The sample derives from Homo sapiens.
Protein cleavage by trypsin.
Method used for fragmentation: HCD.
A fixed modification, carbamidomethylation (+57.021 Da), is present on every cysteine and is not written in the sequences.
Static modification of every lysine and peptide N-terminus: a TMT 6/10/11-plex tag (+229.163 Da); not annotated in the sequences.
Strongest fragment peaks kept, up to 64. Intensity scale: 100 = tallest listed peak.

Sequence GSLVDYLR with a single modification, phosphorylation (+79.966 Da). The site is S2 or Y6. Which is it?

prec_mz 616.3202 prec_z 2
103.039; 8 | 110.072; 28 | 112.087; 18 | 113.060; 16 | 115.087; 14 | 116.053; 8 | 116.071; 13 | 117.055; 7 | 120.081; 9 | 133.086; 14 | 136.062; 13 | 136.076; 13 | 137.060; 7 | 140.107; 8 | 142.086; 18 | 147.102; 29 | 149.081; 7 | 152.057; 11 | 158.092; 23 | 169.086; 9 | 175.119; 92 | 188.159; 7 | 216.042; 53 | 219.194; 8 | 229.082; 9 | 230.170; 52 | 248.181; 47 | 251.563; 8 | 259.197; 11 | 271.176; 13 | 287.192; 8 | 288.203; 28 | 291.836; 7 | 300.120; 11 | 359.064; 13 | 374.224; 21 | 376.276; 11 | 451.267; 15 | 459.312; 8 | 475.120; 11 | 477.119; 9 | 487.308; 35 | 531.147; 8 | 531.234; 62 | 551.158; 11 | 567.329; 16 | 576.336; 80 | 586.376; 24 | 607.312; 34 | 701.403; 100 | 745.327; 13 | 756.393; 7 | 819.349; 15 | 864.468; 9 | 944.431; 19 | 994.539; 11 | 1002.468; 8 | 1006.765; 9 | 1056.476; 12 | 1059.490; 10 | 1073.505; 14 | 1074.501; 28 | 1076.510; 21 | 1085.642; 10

ion(s): b3+ at 487.308, y3+ at 531.234 and b5+ at 701.403 | fits: Y6 | does not fit: S2. GSLVDY[Phospho]LR, with Y6 as the site.

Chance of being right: 0.99
Annotated peaks:
imm. R-NH3: 112.087
imm. Y: 136.076
y1-NH3+: 158.092
y1+: 175.119
imm. Y(ph): 216.042
cleaved tag: 230.170
a1+: 259.197
y2-NH3+: 271.176
b1+: 287.192
y2+: 288.203
internal DY[Phospho]: 359.064
b2+: 374.224
a3+: 459.312
b3+: 487.308
y3+: 531.234
prec-H3PO4++: 567.329
b4+: 586.376
prec-H2O++: 607.312
b5+: 701.403
y5+: 745.327
b6+: 944.431